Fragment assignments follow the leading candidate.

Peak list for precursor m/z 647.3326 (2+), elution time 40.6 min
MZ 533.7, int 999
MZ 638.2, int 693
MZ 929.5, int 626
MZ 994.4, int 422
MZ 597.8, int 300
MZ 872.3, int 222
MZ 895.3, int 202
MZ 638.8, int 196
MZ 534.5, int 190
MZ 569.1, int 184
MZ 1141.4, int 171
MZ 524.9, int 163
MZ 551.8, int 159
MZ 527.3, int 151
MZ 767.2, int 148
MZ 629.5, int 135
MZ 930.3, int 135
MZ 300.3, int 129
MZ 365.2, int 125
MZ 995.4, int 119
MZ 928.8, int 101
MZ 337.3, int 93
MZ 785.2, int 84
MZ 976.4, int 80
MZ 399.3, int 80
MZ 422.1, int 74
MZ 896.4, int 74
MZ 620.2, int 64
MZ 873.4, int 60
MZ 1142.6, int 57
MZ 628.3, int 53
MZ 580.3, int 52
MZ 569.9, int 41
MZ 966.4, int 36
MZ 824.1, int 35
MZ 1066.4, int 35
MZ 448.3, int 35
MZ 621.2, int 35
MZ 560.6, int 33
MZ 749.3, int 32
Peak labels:
ion	m/z
y2	300.3
a4	337.3
b4	365.2
y3	399.3
b5	422.1
b10^2	448.3
y10-H2O^2	524.9
y5	527.3
y10^2	533.7
y11^2	569.1
y12^2	597.8
b7-H2O	620.2
b7-H2O+i	621.2
b8-H2O	749.3
b8	767.2
y7	785.2
b9	824.1
y8	872.3
y8+i	873.4
b10	895.3
b10+i	896.4
y9	929.5
y9+i	930.3
a11	966.4
b11-H2O	976.4
b11	994.4
b11+i	995.4
y10	1066.4
b12	1141.4
b12+i	1142.6
Assignment: VGAHGSEEGAVFK[+6.0201] (99%)
Calculated mass: 1292.6456 Da | Mass error: +3.9 ppm | Explained intensity: 75% | Bonds covered: 11 of 12 | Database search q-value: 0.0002 | Taxon: Mus musculus | Measured neutral mass: 1292.651 Da

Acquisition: Species of origin: Mus musculus. Experimental condition: strain: TtT/GF; material: cultured cells; silac mix: vehicle (light) and SB431542 TGFβ receptor I inhibitor (heavy); fraction: fraction 9. Enzyme used for proteolysis: trypsin. Data acquired on LTQ Orbitrap. The fragment scans are low resolution (about ±0.5 m/z).